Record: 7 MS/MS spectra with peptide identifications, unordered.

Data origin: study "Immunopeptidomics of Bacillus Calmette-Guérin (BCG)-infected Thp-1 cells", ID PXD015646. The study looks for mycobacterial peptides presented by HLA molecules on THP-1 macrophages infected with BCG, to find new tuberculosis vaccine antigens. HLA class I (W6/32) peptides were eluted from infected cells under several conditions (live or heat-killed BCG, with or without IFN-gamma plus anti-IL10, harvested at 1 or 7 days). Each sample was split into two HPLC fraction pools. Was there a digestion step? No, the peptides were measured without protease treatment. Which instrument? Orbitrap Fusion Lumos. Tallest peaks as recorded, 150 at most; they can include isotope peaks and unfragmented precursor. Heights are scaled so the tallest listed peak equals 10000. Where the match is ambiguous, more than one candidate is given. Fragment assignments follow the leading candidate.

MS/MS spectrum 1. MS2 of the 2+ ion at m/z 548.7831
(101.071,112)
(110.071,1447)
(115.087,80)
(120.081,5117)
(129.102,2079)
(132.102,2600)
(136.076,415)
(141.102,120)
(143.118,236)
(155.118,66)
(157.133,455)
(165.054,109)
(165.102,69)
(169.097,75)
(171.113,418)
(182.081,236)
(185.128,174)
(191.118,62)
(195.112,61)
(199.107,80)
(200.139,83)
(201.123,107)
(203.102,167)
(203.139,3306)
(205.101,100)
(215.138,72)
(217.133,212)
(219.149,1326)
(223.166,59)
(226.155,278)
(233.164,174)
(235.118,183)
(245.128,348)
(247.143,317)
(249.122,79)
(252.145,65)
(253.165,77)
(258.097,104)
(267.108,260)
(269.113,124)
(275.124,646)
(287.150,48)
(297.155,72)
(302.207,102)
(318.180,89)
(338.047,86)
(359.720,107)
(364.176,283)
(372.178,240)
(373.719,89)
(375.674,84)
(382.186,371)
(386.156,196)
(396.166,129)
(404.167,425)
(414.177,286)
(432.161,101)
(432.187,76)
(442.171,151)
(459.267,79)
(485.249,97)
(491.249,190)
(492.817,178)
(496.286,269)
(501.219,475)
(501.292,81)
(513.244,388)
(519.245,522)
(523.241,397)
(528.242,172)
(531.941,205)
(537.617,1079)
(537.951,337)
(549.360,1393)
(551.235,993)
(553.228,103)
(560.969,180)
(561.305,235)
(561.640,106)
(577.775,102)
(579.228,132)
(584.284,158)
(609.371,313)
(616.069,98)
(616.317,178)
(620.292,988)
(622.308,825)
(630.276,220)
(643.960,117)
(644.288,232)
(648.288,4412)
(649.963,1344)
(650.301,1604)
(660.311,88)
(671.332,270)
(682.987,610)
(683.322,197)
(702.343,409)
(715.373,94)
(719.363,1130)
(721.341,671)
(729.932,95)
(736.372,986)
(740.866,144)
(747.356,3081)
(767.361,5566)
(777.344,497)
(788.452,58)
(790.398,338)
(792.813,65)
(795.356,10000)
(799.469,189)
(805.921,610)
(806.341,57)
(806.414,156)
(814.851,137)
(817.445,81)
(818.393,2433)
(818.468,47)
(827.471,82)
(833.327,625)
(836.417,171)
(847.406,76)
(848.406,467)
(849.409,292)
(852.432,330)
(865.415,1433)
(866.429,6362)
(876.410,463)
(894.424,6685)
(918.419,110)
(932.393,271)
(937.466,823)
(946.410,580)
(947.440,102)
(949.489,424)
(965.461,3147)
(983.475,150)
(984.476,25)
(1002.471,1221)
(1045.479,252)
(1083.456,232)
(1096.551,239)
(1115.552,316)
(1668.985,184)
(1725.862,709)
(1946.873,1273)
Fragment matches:
- 110.071: Imm-H
- 120.081: Imm-F
- 132.102: y1
- 143.118: int(VA-CO)
- 171.113: int(VA)
- 185.128: y2-H2O
- 203.139: y2
- 217.133: a2
- 219.149: int(FV-CO)
- 235.118: int(PH)
- 245.128: b2
- 247.143: int(FV)
- 267.108: int(HE)
- 275.124: int(HH)
- 302.207: y3
- 318.180: int(FVA)
- 364.176: b3-H2O
- 372.178: int(PHH)
- 382.186: b3
- 386.156: int(HHE-H2O)
- 396.166: int(HEF-H2O)
- 404.167: int(HHE)
- 414.177: int(HEF)
- 491.249: a4
- 501.219: int(PHHE)
- 513.244: int(HEFV)
- 519.245: b4
- 551.235: int(HHEF)
- 620.292: a5
- 630.276: b5-H2O
- 648.288: b5
- 715.373: y6
- 747.356: int(PHHEFV)
- 767.361: a6
- 777.344: b6-H2O
- 795.356: b6
- 852.432: y7
- 866.429: a7
- 876.410: b7-H2O
- 894.424: b7
- 937.466: a8
- 949.489: y8
- 965.461: b8
- 1096.551: precursor
Hits:
- FPHHEFVAL | firm
Error: +1.4 ppm
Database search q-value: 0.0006

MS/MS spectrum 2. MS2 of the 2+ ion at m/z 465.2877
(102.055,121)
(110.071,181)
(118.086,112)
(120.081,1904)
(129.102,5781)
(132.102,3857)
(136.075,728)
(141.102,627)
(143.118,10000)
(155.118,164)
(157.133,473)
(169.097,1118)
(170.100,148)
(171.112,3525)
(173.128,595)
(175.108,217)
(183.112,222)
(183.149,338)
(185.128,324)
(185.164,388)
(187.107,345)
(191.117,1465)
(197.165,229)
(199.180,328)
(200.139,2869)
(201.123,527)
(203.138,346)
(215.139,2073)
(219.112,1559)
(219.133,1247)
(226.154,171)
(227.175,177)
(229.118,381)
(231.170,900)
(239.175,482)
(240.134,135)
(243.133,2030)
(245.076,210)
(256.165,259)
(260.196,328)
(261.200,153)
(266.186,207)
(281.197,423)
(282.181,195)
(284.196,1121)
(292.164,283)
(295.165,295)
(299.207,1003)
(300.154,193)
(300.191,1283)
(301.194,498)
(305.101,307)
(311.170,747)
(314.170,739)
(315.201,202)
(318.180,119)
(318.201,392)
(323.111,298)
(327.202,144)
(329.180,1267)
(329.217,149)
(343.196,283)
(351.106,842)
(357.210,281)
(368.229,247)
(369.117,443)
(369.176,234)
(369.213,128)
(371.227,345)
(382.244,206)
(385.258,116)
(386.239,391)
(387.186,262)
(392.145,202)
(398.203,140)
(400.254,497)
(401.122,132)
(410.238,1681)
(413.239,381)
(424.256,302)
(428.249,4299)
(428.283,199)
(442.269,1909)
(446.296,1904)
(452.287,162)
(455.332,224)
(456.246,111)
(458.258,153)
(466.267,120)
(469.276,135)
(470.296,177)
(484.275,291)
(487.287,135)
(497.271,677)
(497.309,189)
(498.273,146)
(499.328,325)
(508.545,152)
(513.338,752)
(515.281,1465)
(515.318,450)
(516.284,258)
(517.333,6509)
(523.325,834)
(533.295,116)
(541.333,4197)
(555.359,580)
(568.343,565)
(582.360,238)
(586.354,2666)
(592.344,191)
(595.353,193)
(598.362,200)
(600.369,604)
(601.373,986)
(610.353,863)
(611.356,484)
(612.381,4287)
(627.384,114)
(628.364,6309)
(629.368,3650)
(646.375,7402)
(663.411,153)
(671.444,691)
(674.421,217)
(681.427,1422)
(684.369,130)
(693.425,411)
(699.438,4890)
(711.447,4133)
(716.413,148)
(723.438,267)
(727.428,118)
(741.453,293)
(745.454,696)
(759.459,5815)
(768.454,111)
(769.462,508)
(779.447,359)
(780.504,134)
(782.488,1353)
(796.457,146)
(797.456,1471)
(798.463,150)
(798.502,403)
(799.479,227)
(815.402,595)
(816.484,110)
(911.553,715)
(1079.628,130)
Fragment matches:
- 102.055: Imm-E
- 132.102: y1
- 143.118: a2
- 169.097: int(VS-H2O)
- 170.100: int(VS-H2O) isotope
- 171.112: b2
- 187.107: int(VS)
- 199.180: int(LL-CO)
- 200.139: int(AK)
- 201.123: y2-H2O
- 215.139: y4-NH3 2+
- 219.133: y2
- 227.175: int(LL)
- 243.133: int(LE)
- 266.186: b3-H2O
- 284.196: b3
- 299.207: int(AKV)
- 300.191: y3-H2O
- 301.194: y3-H2O isotope
- 311.170: int(EAK-H2O)
- 314.170: int(LEA)
- 315.201: int(KVS)
- 318.201: y3
- 329.180: int(EAK)
- 371.227: y7-H2O 2+
- 386.239: int(AKVS)
- 413.239: b4
- 428.249: int(EAKV)
- 428.283: y4-H2O
- 446.296: y4
- 484.275: b5
- 517.333: y5
- 628.364: y6-H2O
- 629.368: y6-H2O isotope
- 646.375: y6
- 693.425: b7-H2O
- 741.453: y7-H2O
- 759.459: y7
Hits:
- GLLEAKVSL | firm
Error: +1.6 ppm
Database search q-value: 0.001

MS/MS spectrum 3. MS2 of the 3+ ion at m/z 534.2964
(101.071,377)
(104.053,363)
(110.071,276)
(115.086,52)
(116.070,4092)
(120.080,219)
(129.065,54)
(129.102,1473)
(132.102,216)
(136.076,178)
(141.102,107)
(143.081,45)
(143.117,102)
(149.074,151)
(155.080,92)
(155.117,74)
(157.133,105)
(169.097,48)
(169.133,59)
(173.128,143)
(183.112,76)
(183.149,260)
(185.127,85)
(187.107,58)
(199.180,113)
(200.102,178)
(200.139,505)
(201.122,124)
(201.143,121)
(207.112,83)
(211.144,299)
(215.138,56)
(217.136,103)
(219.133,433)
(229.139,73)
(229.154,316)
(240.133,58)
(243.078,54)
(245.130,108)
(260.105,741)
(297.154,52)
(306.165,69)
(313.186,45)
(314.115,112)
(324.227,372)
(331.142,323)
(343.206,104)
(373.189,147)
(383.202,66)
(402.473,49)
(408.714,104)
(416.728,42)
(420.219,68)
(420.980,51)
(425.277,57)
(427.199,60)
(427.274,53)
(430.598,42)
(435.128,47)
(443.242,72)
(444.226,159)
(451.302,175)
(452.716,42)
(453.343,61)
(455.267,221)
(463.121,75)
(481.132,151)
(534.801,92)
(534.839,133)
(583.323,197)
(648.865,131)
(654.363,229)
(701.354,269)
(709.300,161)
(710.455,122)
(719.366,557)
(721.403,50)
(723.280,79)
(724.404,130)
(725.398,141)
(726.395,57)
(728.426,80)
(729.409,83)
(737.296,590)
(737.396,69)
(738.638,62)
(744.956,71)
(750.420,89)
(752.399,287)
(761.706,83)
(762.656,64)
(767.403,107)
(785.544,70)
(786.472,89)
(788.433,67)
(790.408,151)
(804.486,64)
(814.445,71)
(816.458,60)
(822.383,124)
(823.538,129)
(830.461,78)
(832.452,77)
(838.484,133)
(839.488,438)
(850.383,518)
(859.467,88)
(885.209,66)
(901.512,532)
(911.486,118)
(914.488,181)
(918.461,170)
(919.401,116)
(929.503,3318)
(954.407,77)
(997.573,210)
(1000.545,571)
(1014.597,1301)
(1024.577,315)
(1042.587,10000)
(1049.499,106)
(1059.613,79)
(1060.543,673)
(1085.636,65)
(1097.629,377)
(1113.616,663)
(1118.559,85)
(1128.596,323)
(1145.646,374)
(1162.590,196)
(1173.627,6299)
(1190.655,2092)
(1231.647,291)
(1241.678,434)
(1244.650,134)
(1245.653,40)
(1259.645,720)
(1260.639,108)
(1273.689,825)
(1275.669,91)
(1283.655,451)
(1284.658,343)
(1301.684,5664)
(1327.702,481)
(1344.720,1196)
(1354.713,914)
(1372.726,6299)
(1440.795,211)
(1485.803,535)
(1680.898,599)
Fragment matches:
- 101.071: Imm-Q
- 104.053: Imm-M
- 116.070: y1
- 157.133: int(AL-CO)
- 185.127: int(AL)
- 200.102: int(QA)
- 211.144: y2-H2O
- 217.136: int(LM-CO)
- 229.154: y2
- 245.130: int(LM)
- 260.105: int(MQ)
- 313.186: int(QAL)
- 324.227: int(PLL)
- 331.142: int(MQA)
- 373.189: int(LMQ)
- 408.714: b7 2+
- 425.277: int(TPLL)
- 444.226: int(LMQA)
- 455.267: int(PLLM)
- 583.323: int(PLLMQ)
- 654.363: int(PLLMQA)
- 701.354: b6-H2O
- 719.366: b6
- 901.512: a8
- 911.486: b8-H2O
- 929.503: b8
- 1014.597: a9
- 1024.577: b9-H2O
- 1042.587: b9
- 1173.627: b10
- 1273.689: a11
- 1301.684: b11
- 1344.720: a12
- 1354.713: b12-H2O
- 1372.726: b12
- 1485.803: b13
Hits:
- KMRMATPLLMQALP | firm
Error: +0.7 ppm
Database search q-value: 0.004

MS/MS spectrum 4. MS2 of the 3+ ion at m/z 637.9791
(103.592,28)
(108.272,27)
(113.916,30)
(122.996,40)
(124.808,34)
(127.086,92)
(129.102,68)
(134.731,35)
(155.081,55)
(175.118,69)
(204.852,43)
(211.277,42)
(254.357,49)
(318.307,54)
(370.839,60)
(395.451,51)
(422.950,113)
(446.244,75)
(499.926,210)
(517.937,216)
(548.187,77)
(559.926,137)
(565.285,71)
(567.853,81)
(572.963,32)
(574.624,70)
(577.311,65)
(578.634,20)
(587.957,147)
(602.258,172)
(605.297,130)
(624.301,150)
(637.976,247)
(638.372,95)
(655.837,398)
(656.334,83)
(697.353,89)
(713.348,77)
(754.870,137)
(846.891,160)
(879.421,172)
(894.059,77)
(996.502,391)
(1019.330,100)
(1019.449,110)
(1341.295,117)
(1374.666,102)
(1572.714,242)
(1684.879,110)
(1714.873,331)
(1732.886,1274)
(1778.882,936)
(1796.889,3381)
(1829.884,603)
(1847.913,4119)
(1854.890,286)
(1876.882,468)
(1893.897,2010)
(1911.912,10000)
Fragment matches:
- 127.086: a2
- 155.081: b2
- 446.244: y3
- 602.258: b6
- 605.297: b11 2+
- 637.976: precursor 3+
- 655.837: y10 2+
- 656.334: y10 2+ isotope
- 713.348: y11 2+
- 879.421: y14 2+
- 996.502: y7
- 1572.714: y12
- 1714.873: b15-CH4SO
- 1778.882: b15
- 1854.890: y15
- 1911.912: precursor
Hits:
- GPGKM[Oxidation]DKGEHRQERRD | good
Error: +1.3 ppm
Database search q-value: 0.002

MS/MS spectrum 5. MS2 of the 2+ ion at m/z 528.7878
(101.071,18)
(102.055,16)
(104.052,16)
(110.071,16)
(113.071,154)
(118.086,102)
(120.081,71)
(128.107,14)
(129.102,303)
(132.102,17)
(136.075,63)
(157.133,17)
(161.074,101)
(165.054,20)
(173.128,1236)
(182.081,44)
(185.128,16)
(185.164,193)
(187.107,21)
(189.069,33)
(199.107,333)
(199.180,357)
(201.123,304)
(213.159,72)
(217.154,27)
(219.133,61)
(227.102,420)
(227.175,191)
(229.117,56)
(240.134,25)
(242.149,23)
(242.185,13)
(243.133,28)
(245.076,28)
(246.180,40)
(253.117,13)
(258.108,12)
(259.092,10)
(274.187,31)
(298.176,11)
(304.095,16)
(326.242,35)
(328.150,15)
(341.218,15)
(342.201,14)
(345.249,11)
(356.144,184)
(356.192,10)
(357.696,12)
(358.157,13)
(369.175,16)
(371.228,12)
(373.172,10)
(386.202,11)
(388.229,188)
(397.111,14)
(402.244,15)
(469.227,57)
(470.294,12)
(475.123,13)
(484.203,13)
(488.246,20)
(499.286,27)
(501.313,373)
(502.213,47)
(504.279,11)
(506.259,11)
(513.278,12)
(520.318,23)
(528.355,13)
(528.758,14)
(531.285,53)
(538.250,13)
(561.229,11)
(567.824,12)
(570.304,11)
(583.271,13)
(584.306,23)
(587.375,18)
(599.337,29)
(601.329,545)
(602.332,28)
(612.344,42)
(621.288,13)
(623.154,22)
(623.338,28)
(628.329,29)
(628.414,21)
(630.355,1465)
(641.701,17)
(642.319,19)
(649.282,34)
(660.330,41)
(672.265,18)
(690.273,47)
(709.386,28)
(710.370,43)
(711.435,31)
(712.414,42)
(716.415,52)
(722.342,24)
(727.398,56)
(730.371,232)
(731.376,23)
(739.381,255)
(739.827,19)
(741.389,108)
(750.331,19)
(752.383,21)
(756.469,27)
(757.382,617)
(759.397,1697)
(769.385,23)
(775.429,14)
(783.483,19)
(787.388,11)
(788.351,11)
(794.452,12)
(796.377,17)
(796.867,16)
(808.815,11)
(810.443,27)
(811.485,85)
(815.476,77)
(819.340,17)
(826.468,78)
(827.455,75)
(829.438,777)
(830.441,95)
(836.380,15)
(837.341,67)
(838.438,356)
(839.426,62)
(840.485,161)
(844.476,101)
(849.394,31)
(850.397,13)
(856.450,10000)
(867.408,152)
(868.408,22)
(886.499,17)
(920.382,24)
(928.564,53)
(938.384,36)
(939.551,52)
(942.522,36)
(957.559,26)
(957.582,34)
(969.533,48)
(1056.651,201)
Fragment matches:
- 102.055: Imm-E
- 118.086: y1
- 173.128: a2
- 199.107: int(PE-CO)
- 201.123: b2
- 227.102: int(PE)
- 243.133: int(EL)
- 259.092: int(EE)
- 274.187: y2
- 298.176: b3
- 356.144: int(PEE)
- 388.229: y3
- 469.227: int(LPEE)
- 501.313: y4
- 513.278: int(ELNR)
- 538.250: b5-H2O
- 583.271: int(PEELN)
- 612.344: y5-H2O
- 630.355: y5
- 741.389: y6-H2O
- 759.397: y6
- 838.438: y7-H2O
- 839.426: y7-NH3
- 856.450: y7
- 969.533: y8
Hits:
- SLPEELNRV | firm
Error: -0.1 ppm
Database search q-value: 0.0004

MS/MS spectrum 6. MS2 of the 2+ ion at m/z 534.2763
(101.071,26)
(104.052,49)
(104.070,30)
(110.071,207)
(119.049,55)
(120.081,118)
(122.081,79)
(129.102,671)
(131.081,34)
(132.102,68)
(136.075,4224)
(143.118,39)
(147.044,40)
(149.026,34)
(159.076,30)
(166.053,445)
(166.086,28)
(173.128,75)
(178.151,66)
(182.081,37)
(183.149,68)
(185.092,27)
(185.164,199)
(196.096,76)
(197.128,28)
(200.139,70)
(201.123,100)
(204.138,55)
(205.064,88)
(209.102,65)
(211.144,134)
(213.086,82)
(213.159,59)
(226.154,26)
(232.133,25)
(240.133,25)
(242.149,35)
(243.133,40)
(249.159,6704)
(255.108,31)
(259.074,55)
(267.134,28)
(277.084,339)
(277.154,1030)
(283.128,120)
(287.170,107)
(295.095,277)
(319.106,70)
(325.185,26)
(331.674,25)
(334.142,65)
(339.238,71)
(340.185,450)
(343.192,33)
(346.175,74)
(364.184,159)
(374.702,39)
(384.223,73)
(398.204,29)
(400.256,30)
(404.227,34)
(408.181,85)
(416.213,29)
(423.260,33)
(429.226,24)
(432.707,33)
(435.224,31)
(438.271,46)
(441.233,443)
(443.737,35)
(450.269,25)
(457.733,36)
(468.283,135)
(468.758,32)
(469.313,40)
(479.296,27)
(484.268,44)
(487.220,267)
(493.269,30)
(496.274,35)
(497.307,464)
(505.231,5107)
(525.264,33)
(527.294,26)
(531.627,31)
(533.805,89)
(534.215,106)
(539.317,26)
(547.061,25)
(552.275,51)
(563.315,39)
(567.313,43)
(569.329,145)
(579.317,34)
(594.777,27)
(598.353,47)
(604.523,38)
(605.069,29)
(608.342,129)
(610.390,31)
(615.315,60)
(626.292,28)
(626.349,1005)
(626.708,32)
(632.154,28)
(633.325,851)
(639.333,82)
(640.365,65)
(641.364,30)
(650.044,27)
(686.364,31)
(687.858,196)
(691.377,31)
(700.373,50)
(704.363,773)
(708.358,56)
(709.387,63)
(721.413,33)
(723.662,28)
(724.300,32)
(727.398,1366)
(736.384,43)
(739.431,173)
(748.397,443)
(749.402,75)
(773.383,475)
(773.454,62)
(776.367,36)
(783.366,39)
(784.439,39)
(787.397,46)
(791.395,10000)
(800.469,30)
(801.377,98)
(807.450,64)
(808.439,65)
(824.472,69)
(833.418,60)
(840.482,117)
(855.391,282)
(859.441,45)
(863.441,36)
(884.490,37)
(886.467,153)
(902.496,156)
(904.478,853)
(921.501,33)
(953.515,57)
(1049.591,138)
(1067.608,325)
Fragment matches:
- 104.052: Imm-M
- 131.081: int(SA-CO)
- 136.075: Imm-Y
- 159.076: int(SA)
- 166.053: y1
- 173.128: int(IS-CO)
- 183.149: int(PL-CO)
- 200.139: int(AK)
- 201.123: int(IS)
- 211.144: int(PL)
- 226.154: int(KP)
- 243.133: int(LE)
- 249.159: a2
- 277.084: y2-H2O
- 277.154: b2
- 287.170: int(SAK)
- 295.095: y2
- 339.238: int(KPL)
- 340.185: int(PLE)
- 346.175: b3-H2O
- 364.184: b3
- 384.223: int(SAKP)
- 400.256: int(ISAK)
- 408.181: y3
- 435.224: b4
- 441.233: y4-CH4SO
- 443.737: y8-H2O 2+
- 468.283: int(KPLE)
- 487.220: y4-H2O
- 505.231: y4
- 525.264: precursor-H2O 2+
- 563.315: b5
- 569.329: y5-CH4SO
- 615.315: y5-H2O
- 633.325: y5
- 640.365: y6-CH4SO
- 641.364: y6-CH4SO isotope
- 704.363: y6
- 727.398: y7-CH4SO
- 773.383: y7-H2O
- 773.454: b7
- 791.395: y7
- 840.482: y8-CH4SO
- 884.490: b8-H2O
- 886.467: y8-H2O
- 902.496: b8
- 904.478: y8
Hits:
- YISAKPLEM[Oxidation] | firm
Error: +1.1 ppm
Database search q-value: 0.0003

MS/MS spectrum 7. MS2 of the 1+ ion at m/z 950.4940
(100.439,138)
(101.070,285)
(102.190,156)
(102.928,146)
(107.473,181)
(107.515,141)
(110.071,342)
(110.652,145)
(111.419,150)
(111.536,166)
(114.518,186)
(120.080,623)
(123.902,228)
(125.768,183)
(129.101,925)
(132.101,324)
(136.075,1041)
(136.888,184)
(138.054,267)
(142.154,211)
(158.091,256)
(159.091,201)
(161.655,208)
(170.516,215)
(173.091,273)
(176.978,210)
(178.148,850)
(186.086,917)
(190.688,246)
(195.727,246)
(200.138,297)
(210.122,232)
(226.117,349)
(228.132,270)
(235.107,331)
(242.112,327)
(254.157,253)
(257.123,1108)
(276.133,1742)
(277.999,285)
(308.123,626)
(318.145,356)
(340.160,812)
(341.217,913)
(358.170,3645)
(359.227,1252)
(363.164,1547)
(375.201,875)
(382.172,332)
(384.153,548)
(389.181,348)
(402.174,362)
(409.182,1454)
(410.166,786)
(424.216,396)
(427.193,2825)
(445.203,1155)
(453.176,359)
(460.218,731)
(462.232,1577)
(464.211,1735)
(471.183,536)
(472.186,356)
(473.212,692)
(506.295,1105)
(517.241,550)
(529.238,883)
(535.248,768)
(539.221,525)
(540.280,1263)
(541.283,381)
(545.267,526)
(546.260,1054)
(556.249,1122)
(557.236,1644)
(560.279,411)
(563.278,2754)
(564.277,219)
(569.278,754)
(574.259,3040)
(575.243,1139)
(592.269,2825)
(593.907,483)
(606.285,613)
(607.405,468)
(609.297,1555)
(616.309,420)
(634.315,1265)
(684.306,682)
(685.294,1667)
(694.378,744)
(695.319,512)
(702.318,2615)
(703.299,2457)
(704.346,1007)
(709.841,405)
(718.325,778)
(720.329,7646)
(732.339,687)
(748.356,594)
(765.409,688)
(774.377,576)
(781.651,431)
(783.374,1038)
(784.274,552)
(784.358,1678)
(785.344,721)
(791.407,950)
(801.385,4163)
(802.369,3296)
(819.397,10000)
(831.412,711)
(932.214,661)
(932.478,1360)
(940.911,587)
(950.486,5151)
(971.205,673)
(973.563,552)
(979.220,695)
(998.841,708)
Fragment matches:
- 101.070: Imm-Q
- 120.080: Imm-F
- 132.101: y1
- 158.091: a2
- 173.091: int(AT)
- 186.086: b2
- 200.138: int(QV-CO)
- 228.132: int(QV)
- 235.107: int(SF)
- 257.123: b3
- 276.133: int(FQ)
- 340.160: b4-H2O
- 341.217: y3-H2O
- 358.170: b4
- 359.227: y3
- 363.164: int(SFQ)
- 375.201: int(FQV)
- 427.193: b5-H2O
- 445.203: b5
- 462.232: int(SFQV)
- 464.211: int(TSFQ)
- 506.295: y4
- 564.277: a6
- 574.259: b6-H2O
- 575.243: b6-NH3
- 592.269: b6
- 694.378: y6
- 702.318: b7-H2O
- 703.299: b7-NH3
- 720.329: b7
- 765.409: y7
- 801.385: b8-H2O
- 802.369: b8-NH3
- 819.397: b8
- 932.478: precursor-H2O
- 950.486: precursor
Hits:
- NAATSFQVL | firm
Error: -0.2 ppm
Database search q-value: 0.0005